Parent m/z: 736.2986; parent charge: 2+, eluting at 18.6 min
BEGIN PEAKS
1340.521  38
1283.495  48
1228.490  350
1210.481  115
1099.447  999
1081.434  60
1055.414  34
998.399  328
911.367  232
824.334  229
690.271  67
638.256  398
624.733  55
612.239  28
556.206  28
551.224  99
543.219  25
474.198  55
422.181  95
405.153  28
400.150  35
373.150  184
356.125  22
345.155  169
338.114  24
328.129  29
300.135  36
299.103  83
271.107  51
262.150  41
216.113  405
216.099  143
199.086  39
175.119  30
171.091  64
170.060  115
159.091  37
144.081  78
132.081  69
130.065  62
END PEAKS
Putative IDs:
  (+57.02)-WETSSWSEC(+57.02)SR [80%]
Fragment ions:
159.09,immonium W
175.12,y1+
216.11,a1+
262.15,y2+
345.16,a2+
373.15,b2+
405.15,y3-NH3+
422.18,y3+
474.20,b3+
543.22,b4-H2O+
551.22,y4+
638.26,y5+
824.33,y6+
911.37,y7+
998.40,y8+
1081.43,y9-H2O+
1099.45,y9+
1210.48,y10-H2O+
1228.49,y10+

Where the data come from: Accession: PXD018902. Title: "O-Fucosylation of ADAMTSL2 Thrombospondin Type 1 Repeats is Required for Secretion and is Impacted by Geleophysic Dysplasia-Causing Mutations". This sample is of Mus musculus origin. Conditions of this sample: strain: HEK293T (expression host); material: purified recombinant ADAMTSL2-Myc-6xHis protein. Proteins were subjected to digestion with trypsin. Fragmentation by HCD; spectra measured on Q Exactive.